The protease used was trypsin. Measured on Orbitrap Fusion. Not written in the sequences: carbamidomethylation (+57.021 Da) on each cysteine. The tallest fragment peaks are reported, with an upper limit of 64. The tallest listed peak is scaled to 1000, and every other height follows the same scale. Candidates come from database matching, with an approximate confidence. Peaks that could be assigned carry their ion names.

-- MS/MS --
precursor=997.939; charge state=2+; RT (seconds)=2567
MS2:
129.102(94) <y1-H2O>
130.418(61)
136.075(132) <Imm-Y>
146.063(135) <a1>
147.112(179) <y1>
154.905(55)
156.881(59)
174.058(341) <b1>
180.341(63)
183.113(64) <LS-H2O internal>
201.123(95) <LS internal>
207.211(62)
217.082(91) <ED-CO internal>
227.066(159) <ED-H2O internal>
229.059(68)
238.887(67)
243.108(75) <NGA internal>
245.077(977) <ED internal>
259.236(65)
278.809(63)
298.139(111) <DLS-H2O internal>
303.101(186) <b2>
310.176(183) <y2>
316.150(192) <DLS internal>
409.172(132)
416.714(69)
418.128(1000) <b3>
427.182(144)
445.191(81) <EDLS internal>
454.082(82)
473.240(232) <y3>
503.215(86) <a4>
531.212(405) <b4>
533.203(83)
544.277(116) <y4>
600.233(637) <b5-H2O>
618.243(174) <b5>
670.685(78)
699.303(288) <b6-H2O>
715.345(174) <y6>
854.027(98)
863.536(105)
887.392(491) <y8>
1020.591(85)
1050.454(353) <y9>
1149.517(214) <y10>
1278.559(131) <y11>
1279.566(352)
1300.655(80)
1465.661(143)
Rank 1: [Acetyl]-MEDLSVEVYGDNGAYYK
Probability: 99%
Competing matches: none found
Formula: C88H127N19O32S | Theoretical neutral mass: 1993.8615 Da | Matched intensity: 79% | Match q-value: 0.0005